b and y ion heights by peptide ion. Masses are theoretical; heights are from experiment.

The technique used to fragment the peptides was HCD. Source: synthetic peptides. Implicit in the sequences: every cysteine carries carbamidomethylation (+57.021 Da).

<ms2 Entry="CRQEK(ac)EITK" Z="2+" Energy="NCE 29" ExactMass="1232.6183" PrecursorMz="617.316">
<mz_array>147.113 248.160 361.245 372.677 437.198 490.287 493.740 544.264 574.240 660.393 744.346 873.388 986.472 1087.520</mz_array>
<intensity_array>470 819 190 160 539 50 50 360 220 60 220 999 789 410</intensity_array>
<label>"y1" "y2" "y3" "b5²⁺" "b6²⁺" "y4" "b7²⁺" "b8²⁺" "b4" "y5" "b5" "b6" "b7" "b8"</label>
</ms2>

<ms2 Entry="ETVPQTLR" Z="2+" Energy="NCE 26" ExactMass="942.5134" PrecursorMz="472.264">
<mz_array>175.119 231.098 288.203 307.685 330.166 357.219 389.251 517.309 614.362 713.430</mz_array>
<intensity_array>20 80 10 939 10 70 70 50 999 90</intensity_array>
<label>"y1" "b2" "y2" "y5²⁺" "b3" "y6²⁺" "y3" "y4" "y5" "y6"</label>
</ms2>

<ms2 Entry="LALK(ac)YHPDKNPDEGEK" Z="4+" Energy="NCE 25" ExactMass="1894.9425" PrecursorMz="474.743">
<mz_array>147.113 185.128 333.177 337.653 376.844 394.675 458.722 462.219 476.885 533.586 564.762 571.281 594.960 633.291 674.299 714.823 788.342 799.876 1128.517</mz_array>
<intensity_array>20 160 10 30 30 10 10 30 30 120 110 999 529 30 60 120 10 160 20</intensity_array>
<label>"y1" "b2" "y3" "y6²⁺" "y10³⁺" "y7²⁺" "y8²⁺" "y4" "y12³⁺" "y13³⁺" "y10²⁺" "y14³⁺" "y15³⁺" "y11²⁺" "y6" "y12²⁺" "y7" "y13²⁺" "y10"</label>
</ms2>

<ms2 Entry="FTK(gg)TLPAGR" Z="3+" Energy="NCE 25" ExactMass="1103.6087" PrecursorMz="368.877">
<mz_array>175.119 200.619 232.140 249.123 303.178 400.230 491.261 513.314 592.309 614.362 705.393</mz_array>
<intensity_array>40 460 50 70 240 999 20 30 50 20 40</intensity_array>
<label>"y1" "y4²⁺" "y2" "b2" "y3" "y4" "b3" "y5" "b4" "y6" "b5"</label>
</ms2>

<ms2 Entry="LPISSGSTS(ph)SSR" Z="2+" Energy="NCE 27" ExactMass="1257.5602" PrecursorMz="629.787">
<mz_array>175.119 211.144 324.228 411.260 573.245 761.283 848.315 935.347 1048.431 1145.483</mz_array>
<intensity_array>130 470 140 90 999 80 90 649 290 80</intensity_array>
<label>"y1" "b2" "b3" "b4" "y11²⁺" "y7" "y8" "y9" "y10" "y11"</label>
</ms2>

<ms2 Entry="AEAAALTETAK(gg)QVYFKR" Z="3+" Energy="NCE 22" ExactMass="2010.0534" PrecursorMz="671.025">
<mz_array>175.119 201.087 272.124 343.161 414.198 527.282 577.327 613.346 627.851 692.373 742.896 799.438 834.957 840.473 870.476 905.994 970.515</mz_array>
<intensity_array>10 340 180 90 70 40 20 20 40 80 360 400 519 20 450 999 30</intensity_array>
<label>"y1" "b2" "b3" "b4" "b5" "b6" "y8²⁺" "y4" "y9²⁺" "y10²⁺" "y11²⁺" "y12²⁺" "y13²⁺" "y6" "y14²⁺" "y15²⁺" "y16²⁺"</label>
</ms2>

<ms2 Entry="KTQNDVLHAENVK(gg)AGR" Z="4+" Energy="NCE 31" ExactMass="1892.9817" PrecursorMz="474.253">
<mz_array>175.119 230.150 232.140 273.161 294.143 303.178 322.696 468.749 504.267 545.315 548.286 568.788 587.278 589.303 604.828 625.810 675.344 686.347 711.876 768.898 799.431 936.490 958.506</mz_array>
<intensity_array>120 30 180 50 40 999 60 130 80 300 130 230 140 30 40 579 450 100 60 50 110 40 50</intensity_array>
<label>"y1" "b2" "y2" "y4²⁺" "b5²⁺" "y3" "y5²⁺" "b8²⁺" "b9²⁺" "y4" "y9²⁺" "b10²⁺" "b5" "y15³⁺" "y10²⁺" "b11²⁺" "b12²⁺" "b6" "y12²⁺" "y13²⁺" "b7" "b8" "y8"</label>
</ms2>